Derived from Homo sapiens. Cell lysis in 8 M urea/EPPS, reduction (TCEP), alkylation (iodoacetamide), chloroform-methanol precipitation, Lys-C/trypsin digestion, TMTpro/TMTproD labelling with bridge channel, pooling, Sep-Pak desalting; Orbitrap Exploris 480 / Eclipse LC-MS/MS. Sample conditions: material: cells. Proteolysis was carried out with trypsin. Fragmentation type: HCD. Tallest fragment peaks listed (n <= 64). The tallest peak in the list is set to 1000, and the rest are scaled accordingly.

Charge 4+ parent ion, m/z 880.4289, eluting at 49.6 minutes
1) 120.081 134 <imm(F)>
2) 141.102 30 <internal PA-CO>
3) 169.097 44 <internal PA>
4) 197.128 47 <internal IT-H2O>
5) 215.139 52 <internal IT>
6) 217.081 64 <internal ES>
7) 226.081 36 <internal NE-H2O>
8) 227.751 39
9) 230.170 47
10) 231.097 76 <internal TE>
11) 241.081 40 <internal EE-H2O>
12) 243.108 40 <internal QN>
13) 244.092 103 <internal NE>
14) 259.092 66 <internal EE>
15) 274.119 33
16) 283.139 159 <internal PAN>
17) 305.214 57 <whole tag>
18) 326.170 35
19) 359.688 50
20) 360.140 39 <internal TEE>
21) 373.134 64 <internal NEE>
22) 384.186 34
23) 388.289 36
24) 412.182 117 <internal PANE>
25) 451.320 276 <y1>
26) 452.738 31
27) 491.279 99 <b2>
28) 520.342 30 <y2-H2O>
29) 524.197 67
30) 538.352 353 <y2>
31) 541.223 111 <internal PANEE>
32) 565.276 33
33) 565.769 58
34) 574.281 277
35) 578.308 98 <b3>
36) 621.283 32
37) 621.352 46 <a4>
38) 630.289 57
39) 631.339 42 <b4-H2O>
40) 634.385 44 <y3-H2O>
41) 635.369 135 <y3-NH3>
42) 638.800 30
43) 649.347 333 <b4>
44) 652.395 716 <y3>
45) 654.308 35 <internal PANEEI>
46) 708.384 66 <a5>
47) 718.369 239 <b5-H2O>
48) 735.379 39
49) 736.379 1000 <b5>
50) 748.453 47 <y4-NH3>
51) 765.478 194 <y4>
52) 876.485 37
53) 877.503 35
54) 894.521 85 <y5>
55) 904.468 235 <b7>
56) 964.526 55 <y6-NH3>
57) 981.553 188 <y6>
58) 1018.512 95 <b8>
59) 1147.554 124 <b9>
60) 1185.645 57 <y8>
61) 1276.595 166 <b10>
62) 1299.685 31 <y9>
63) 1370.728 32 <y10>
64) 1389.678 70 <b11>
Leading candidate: (tmtpro)-GESASPANEEITEEQNGTANGFSEINSK(tmtpro), probability 99%
Elemental formula: C134[13C]14H234N36[15N]4O58
Calculated monoisotopic mass: 3517.6942 Da
Intensity explained: 86%